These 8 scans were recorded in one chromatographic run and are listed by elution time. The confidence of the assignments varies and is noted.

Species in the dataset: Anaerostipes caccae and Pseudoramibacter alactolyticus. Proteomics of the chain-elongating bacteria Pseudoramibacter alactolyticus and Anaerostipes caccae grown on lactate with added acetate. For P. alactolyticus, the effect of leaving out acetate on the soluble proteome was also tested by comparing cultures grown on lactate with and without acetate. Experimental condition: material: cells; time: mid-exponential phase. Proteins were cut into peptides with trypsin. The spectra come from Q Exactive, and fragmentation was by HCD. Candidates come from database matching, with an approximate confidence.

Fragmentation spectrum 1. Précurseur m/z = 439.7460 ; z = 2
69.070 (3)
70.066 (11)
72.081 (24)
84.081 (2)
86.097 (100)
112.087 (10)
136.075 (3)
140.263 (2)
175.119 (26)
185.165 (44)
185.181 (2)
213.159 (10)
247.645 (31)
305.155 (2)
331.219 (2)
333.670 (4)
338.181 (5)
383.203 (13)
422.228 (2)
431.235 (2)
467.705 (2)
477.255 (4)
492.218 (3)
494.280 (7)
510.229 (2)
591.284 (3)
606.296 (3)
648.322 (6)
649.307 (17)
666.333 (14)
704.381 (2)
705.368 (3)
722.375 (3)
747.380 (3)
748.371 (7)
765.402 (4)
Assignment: IVGDYRR
Est. probability: 90%
Order not shown by the fragments: none
Annotated peaks: 175.119 [y1 +R] | 331.219 [y2 +R] | 494.280 [y3 +Y] | 305.155 [y4^2 +D] | 666.333 [y5 +G] | 333.670 [y5^2] | 765.402 [y6 +V] | 383.203 [y6^2] | 213.159 [b2 +IV] | 704.381 [b6] | 477.255 [y3-17] | 648.322 [y5-18] | 649.307 [y5-17] | 747.380 [y6-18] | 748.371 [y6-17] | 185.165 [a2] | 431.235 [p-17^2] | 492.218 [internal-GDYR] | 72.081 [imm. V] | 86.097 [imm. L/I] | 112.087 [imm. R-17] | 136.075 [imm. Y]

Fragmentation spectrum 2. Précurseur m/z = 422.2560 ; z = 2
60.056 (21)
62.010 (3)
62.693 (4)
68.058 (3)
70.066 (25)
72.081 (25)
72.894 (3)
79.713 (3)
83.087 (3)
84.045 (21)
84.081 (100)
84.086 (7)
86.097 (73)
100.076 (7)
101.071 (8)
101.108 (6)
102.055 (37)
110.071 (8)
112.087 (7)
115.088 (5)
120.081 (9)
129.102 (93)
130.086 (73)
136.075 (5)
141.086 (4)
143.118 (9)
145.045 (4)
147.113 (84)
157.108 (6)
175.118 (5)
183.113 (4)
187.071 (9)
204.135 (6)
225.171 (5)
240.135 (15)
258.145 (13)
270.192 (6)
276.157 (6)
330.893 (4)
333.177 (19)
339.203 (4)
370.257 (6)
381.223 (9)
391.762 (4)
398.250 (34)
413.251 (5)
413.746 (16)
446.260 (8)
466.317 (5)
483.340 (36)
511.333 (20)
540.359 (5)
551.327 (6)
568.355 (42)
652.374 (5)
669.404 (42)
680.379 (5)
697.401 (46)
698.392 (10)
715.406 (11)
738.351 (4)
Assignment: RLQIGEK
Est. probability: 80%
Annotated peaks: 147.113 [y1 +K] | 276.157 [y2 +E] | 333.177 [y3 +G] | 446.260 [y4 +I] | 270.192 [b2 +RL] | 398.250 [b3 +Q] | 511.333 [b4 +I] | 568.355 [b5 +G] | 697.401 [b6 +E] | 129.102 [y1-18] | 130.086 [y1-17] | 258.145 [y2-18] | 381.223 [b3-17] | 551.327 [b5-17] | 680.379 [b6-17] | 370.257 [a3] | 483.340 [a4] | 540.359 [a5] | 669.404 [a6] | 413.251 [p-18^2] | 413.746 [p-17^2] | 187.071 [internal-GE] | 84.045 [imm. E-18] | 84.081 [imm. K-17] | 86.097 [imm. L/I] | 101.071 [imm. Q] | 101.108 [imm. K] | 102.055 [imm. E] | 112.087 [imm. R-17]

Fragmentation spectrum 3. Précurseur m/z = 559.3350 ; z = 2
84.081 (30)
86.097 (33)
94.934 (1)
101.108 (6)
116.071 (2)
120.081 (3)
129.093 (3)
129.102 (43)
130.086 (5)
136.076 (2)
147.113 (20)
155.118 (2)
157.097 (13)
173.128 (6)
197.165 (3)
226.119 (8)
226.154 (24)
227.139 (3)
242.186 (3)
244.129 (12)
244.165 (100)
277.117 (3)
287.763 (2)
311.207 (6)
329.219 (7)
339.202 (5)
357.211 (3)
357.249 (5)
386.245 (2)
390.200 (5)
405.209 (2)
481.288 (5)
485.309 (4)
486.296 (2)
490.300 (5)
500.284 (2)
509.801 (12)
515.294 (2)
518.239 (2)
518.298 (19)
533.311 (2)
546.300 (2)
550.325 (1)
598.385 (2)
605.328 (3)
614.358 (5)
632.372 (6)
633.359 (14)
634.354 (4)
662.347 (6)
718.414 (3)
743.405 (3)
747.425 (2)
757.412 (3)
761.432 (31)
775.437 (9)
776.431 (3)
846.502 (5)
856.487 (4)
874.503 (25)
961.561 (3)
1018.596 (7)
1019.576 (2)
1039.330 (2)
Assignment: KIYQIEVPK
Est. probability: 85%
Order not shown by the fragments: K1-I2, I5-E6
Annotated peaks: 147.113 [y1 +K] | 244.165 [y2 +P] | 357.211 [y6^2] | 242.186 [b2 +KI] | 533.311 [b4 +YQ] | 775.437 [b6 +IE] | 874.503 [b7 +V] | 129.102 [y1-18] | 130.086 [y1-17] | 226.154 [y2-18] | 227.139 [y2-17] | 515.294 [b4-18] | 856.487 [b7-18] | 101.108 [a1] | 846.502 [a7] | 550.325 [p-18^2] | 518.298 [internal-IYQI] | 84.081 [imm. K-17] | 86.097 [imm. L/I] | 136.076 [imm. Y]

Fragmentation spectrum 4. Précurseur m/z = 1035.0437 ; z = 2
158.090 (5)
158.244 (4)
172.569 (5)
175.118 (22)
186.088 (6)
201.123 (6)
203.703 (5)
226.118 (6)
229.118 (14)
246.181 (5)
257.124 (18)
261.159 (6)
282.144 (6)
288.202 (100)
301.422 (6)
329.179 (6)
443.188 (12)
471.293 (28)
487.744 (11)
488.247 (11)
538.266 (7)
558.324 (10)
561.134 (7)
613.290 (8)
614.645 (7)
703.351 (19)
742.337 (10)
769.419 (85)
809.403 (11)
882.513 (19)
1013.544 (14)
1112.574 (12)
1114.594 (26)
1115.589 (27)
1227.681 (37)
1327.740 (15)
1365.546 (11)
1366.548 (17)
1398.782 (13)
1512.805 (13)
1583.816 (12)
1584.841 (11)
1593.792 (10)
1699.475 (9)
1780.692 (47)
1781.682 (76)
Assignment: no confident match

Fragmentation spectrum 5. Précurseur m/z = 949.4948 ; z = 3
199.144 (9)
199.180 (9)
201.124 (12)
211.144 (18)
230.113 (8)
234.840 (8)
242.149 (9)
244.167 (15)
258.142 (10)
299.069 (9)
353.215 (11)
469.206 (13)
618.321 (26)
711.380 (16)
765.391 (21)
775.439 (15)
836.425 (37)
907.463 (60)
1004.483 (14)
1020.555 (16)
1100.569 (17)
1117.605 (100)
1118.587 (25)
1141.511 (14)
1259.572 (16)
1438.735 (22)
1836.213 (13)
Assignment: VDGGTGVILSAHTSLGTYPIAAFGSQAQK
Est. probability: 90%
Order not shown by the fragments: V1-L15, G16-Y18, G24-K29
Annotated peaks: 618.321 [y6] | 765.391 [y7 +F] | 836.425 [y8 +A] | 907.463 [y9 +A] | 1020.555 [y10 +I] | 1117.605 [y11 +P] | 1438.735 [y14 +GTY] | 258.142 [y2-17] | 1100.569 [y11-17] | 469.206 [b6-18] | 201.124 [internal-LS] | 211.144 [internal-PI]

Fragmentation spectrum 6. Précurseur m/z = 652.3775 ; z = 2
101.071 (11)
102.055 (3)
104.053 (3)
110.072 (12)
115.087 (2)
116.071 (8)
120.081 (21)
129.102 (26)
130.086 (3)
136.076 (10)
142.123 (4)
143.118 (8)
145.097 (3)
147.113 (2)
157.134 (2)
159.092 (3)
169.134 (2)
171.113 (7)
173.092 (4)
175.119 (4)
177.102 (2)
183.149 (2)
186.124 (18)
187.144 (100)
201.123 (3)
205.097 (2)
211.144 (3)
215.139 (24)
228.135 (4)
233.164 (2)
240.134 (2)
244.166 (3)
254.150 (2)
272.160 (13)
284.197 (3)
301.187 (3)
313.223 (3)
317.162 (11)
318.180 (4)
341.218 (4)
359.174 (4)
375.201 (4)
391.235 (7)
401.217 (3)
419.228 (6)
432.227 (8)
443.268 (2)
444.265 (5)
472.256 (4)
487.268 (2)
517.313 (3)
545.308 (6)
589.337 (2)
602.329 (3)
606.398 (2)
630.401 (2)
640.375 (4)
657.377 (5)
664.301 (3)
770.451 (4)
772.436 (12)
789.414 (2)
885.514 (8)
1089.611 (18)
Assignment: unassigned

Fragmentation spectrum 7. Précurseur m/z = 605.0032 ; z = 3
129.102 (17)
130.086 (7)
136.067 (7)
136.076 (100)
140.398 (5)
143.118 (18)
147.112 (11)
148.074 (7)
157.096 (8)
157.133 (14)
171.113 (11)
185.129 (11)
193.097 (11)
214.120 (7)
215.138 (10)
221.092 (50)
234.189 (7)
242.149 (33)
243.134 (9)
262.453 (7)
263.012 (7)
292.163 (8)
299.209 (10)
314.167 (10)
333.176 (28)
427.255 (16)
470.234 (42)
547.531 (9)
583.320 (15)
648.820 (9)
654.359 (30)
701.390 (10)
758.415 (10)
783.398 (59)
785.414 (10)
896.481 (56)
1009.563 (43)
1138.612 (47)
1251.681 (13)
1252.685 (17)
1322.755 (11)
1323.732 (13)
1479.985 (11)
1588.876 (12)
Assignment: no peptide assigned

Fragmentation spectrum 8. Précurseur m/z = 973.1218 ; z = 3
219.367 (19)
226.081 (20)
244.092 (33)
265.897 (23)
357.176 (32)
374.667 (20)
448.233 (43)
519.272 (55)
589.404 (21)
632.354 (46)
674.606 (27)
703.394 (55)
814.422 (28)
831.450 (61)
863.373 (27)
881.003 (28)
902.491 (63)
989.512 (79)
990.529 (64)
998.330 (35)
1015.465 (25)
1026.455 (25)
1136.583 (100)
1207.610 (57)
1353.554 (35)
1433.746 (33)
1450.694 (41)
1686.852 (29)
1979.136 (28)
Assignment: not identified